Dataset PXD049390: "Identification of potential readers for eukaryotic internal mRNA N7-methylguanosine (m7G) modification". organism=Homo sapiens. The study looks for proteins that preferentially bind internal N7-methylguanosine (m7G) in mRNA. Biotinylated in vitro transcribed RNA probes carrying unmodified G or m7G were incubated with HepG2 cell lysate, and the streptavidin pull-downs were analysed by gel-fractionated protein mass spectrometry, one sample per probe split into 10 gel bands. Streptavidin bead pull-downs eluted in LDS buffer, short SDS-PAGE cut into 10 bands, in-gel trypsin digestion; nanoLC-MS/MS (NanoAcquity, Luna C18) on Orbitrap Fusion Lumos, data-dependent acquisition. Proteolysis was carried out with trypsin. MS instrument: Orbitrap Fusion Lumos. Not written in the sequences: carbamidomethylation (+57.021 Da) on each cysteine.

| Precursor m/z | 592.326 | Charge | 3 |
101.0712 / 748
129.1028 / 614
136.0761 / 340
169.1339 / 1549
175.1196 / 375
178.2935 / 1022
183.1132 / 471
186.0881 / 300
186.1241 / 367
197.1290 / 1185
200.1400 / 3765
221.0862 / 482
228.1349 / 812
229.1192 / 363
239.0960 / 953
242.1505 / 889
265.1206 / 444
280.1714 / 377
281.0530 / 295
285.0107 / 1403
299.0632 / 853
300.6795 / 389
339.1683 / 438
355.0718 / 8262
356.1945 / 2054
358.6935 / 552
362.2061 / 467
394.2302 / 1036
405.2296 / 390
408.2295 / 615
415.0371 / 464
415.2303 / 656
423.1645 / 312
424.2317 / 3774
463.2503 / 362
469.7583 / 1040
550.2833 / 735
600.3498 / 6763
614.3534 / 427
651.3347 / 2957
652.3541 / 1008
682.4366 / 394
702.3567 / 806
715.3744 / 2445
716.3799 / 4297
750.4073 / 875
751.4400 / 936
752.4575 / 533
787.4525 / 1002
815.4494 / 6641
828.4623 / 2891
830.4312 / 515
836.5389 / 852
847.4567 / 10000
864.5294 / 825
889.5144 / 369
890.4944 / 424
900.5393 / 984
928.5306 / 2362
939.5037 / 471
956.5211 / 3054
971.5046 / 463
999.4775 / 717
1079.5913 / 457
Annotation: 129.1028 [y1-H2O], 229.1192 [b4-NH3++], 358.6935 [b6++], 362.2061 [y3], 408.2295 [b7++], 415.2303 [y8-H2O++], 424.2317 [y8++], 463.2503 [y4], 550.2833 [y5], 651.3347 [y6], 716.3799 [b6], 750.4073 [y7], 787.4525 [a7], 815.4494 [b7], 830.4312 [y8-NH3], 847.4567 [y8], 864.5294 [b8-CH4SO], 900.5393 [a8], 928.5306 [b8]
Peptide candidates:
1. IRM(ox)GLEVIPVTSTTNK - very likely
Modified residues: oxidation on M3
Share of listed intensity explained: 42%
From protein: Pre-mRNA 3'-end-processing factor FIP1 (FIP1L1, Q6UN15)
Location: 195-210
Precursor neutral mass: 1773.956 Da